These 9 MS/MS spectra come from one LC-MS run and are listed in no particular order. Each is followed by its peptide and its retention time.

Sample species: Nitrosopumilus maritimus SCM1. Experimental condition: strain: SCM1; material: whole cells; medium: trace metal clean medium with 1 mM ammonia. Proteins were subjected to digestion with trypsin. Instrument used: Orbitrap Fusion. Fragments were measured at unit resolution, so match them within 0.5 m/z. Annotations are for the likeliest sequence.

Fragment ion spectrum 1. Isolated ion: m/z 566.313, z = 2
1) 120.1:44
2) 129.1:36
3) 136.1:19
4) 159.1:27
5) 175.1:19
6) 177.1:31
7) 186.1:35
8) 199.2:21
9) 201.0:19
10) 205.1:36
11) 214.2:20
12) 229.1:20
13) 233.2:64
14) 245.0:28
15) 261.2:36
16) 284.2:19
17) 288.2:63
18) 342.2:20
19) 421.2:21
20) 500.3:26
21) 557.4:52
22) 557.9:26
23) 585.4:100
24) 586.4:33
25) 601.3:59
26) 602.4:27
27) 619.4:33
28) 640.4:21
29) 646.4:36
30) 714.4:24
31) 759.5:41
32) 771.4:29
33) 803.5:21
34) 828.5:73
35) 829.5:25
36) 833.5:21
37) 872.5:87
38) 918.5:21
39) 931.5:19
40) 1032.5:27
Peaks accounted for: {"120.1": "imm(F)", "175.1": "y1", "177.1": "a2", "205.1": "b2", "288.2": "y2", "500.3": "y4", "557.4": "prec-H2O++", "601.3": "y5", "602.4": "y5 iso1", "714.4": "y6", "828.5": "y7", "829.5": "y7 iso1"}
Proposed sequence: GFVNITPDIR
Estimated probability: 99%
Alternatives: none close
RT (min): 29.3

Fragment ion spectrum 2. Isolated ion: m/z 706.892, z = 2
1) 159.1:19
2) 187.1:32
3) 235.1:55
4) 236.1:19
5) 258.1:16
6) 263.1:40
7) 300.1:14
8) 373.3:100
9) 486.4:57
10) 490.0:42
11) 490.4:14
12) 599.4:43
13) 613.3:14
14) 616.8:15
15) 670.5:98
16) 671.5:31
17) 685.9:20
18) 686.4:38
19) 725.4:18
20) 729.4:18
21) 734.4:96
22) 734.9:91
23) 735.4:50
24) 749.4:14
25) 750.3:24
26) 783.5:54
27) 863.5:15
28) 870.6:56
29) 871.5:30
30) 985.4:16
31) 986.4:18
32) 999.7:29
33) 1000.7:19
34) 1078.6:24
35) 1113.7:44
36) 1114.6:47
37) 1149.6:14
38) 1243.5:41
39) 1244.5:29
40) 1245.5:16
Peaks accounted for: {"159.1": "a2", "187.1": "b2", "258.1": "y2-H2O", "300.1": "b3", "373.3": "y3", "486.4": "y4", "599.4": "y5", "613.3": "b6-NH3", "670.5": "y6", "671.5": "y6 iso1", "725.4": "b7-H2O", "783.5": "y7", "870.6": "y8", "871.5": "y8 iso1", "999.7": "y9", "1000.7": "y9 iso1", "1113.7": "y10"}
Proposed sequence: DALNESIAIIPTR
Estimated probability: 99%
Alternatives: none close
RT (min): 32.2

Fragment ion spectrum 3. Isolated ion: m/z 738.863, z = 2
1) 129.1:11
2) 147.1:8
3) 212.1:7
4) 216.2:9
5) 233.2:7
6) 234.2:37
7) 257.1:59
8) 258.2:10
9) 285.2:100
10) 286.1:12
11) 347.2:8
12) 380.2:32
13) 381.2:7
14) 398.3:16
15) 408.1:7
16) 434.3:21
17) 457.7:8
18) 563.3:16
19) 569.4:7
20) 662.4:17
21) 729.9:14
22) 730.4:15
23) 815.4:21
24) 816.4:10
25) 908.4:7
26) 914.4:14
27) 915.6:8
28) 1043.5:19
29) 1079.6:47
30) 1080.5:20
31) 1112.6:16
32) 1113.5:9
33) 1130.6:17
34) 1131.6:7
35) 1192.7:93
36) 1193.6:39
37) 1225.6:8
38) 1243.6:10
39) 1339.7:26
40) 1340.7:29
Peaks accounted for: {"129.1": "y1-H2O", "147.1": "y1", "216.2": "y2-H2O", "234.2": "y2", "257.1": "a2", "285.2": "b2", "347.2": "y3", "380.2": "b3-H2O", "398.3": "b3", "408.1": "b7++", "434.3": "y4", "457.7": "b8++", "563.3": "y5", "569.4": "b5", "662.4": "y6", "729.9": "prec-H2O++", "815.4": "b7", "816.4": "b7 iso1", "908.4": "y8", "914.4": "b8", "915.6": "b8 iso1", "1043.5": "b9", "1079.6": "y10", "1080.5": "y10 iso1", "1112.6": "b10-H2O", "1130.6": "b10", "1131.6": "b10 iso1", "1192.7": "y11", "1193.6": "y11 iso1", "1225.6": "b11-H2O", "1243.6": "b11", "1339.7": "y12"}
Proposed sequence: HFLGNMDVESISK
Estimated probability: 99%
Alternatives: none close
RT (min): 25.7

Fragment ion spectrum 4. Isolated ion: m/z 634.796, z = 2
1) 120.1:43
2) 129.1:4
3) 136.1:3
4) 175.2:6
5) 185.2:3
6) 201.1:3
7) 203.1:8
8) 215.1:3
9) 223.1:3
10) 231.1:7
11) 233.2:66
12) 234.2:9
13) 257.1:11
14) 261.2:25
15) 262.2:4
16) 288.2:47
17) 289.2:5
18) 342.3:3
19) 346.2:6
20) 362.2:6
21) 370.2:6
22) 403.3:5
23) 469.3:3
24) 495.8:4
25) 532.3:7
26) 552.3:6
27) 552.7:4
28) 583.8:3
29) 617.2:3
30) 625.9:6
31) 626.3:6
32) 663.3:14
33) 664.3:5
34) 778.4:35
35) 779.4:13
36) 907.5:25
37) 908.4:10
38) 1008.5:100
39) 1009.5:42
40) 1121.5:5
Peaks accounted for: {"175.2": "y1", "233.2": "a2", "261.2": "b2", "288.2": "y2", "362.2": "b3", "403.3": "y3", "495.8": "y8-H2O++", "532.3": "y4", "552.3": "y9-H2O++", "625.9": "prec-H2O++", "663.3": "y5", "664.3": "y5 iso1", "778.4": "y6", "779.4": "y6 iso1", "907.5": "y7", "908.4": "y7 iso1", "1008.5": "y8", "1009.5": "y8 iso1", "1121.5": "y9"}
Proposed sequence: FLTEDMEDIR
Estimated probability: 99%
Alternatives: none close
RT (min): 27.6

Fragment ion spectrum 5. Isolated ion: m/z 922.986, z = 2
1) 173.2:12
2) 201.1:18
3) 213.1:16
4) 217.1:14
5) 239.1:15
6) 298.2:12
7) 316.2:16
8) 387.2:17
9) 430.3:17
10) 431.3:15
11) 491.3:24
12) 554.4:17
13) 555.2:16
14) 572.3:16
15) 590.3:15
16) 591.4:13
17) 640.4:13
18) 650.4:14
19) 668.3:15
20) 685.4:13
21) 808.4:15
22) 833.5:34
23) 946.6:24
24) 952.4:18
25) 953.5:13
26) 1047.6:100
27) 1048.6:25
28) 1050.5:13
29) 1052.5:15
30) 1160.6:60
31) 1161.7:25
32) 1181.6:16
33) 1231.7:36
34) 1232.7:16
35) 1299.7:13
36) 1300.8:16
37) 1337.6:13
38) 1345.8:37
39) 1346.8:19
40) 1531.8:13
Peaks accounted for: {"173.2": "a2", "201.1": "b2", "491.3": "y5", "590.3": "y6", "668.3": "b7-NH3", "685.4": "b7", "833.5": "y8", "946.6": "y9", "1047.6": "y10", "1048.6": "y10 iso1", "1160.6": "y11", "1161.7": "y11 iso1", "1231.7": "y12", "1232.7": "y12 iso1", "1345.8": "y13", "1346.8": "y13 iso1", "1531.8": "y15"}
Proposed sequence: ISLDANAITIDQVGESAK
Estimated probability: 99%
Alternatives: none close
RT (min): 31.8

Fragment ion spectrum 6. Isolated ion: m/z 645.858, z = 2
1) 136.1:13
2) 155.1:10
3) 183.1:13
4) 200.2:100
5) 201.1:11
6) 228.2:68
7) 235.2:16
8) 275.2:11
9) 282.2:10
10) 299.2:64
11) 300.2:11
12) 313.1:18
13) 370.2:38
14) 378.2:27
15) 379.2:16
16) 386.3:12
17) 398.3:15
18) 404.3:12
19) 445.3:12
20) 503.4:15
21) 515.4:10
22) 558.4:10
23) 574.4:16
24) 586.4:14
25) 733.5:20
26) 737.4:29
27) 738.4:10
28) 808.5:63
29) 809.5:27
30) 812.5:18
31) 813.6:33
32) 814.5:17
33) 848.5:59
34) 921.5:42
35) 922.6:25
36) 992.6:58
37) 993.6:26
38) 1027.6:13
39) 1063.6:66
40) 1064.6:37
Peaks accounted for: {"136.1": "imm(Y)", "200.2": "a2", "228.2": "b2", "275.2": "y2", "282.2": "b3-NH3", "299.2": "b3", "370.2": "b4", "386.3": "y3-H2O", "404.3": "y3", "503.4": "y4", "574.4": "y5", "737.4": "y6", "738.4": "y6 iso1", "808.5": "y7", "809.5": "y7 iso1", "921.5": "y8", "922.6": "y8 iso1", "992.6": "y9", "993.6": "y9 iso1", "1063.6": "y10", "1064.6": "y10 iso1"}
Proposed sequence: NLAAIAYAVEQK
Estimated probability: 99%
Alternatives: none close
RT (min): 32.0

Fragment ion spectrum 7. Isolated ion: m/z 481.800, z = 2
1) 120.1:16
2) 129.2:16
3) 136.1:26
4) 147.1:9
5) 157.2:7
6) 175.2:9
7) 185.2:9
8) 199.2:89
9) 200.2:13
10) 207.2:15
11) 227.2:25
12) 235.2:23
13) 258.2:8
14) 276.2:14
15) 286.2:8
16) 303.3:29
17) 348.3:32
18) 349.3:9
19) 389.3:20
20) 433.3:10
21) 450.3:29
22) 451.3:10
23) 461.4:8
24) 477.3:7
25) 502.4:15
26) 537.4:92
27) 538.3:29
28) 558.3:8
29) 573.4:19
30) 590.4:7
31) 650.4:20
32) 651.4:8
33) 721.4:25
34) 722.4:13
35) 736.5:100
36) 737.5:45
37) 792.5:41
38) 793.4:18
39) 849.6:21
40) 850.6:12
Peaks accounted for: {"129.2": "y1-H2O", "136.1": "imm(Y)", "147.1": "y1", "199.2": "a2", "227.2": "b2", "258.2": "y2-H2O", "276.2": "y2", "389.3": "y3", "461.4": "b4", "502.4": "y4", "573.4": "y5", "736.5": "y6", "737.5": "y6 iso1", "849.6": "y7", "850.6": "y7 iso1"}
Proposed sequence: IIYALLEK
Estimated probability: 99%
Alternatives: none close
RT (min): 29.0

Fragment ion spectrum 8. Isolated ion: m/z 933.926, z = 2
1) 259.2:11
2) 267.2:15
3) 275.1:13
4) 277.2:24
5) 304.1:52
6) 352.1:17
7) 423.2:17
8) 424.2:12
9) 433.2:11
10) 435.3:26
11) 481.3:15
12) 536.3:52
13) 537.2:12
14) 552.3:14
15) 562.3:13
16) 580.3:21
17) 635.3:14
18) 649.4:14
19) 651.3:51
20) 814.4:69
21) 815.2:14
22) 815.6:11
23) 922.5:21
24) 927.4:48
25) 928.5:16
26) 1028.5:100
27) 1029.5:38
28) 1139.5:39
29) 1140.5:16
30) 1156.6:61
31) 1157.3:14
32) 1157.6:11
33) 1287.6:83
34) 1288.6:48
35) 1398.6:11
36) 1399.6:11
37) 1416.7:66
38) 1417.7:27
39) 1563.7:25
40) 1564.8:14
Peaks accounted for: {"275.1": "y2", "304.1": "b3", "423.2": "a4", "433.2": "b4-H2O", "435.3": "y3", "536.3": "y4", "537.2": "y4 iso1", "552.3": "a5", "562.3": "b5-H2O", "580.3": "b5", "635.3": "y10-H2O++", "651.3": "y5", "814.4": "y6", "815.2": "y6 iso1", "922.5": "b8-H2O", "927.4": "y7", "928.5": "y7 iso1", "1028.5": "y8", "1029.5": "y8 iso1", "1139.5": "y9-NH3", "1140.5": "y9-NH3 iso1", "1156.6": "y9", "1287.6": "y10", "1288.6": "y10 iso1", "1398.6": "y11-H2O", "1416.7": "y11", "1417.7": "y11 iso1", "1563.7": "y12", "1564.8": "y12 iso1"}
Proposed sequence: VGFFEMQTLYDTC(+57.02)QK
Estimated probability: 99%
Alternatives: none close
RT (min): 41.3

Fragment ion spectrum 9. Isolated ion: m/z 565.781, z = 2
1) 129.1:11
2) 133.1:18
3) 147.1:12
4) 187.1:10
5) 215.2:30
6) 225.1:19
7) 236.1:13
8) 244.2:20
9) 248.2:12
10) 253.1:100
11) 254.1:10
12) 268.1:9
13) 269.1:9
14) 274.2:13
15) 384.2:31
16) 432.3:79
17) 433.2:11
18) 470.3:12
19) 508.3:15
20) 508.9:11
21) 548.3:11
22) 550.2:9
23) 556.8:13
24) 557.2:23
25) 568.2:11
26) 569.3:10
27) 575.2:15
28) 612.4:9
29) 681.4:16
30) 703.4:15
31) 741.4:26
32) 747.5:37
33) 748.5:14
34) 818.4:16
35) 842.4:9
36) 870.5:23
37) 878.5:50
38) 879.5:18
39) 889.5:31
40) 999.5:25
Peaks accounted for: {"129.1": "y1-H2O", "147.1": "y1", "225.1": "a2", "248.2": "y2", "253.1": "b2", "384.2": "b3", "432.3": "y4", "433.2": "y4 iso1", "508.3": "y9++", "556.8": "prec-H2O++", "568.2": "b5-H2O", "681.4": "b6-H2O", "747.5": "y7", "748.5": "y7 iso1", "878.5": "y8", "879.5": "y8 iso1"}
Proposed sequence: DHMTTIPSTK
Estimated probability: 99%
Alternatives: none close
RT (min): 7.1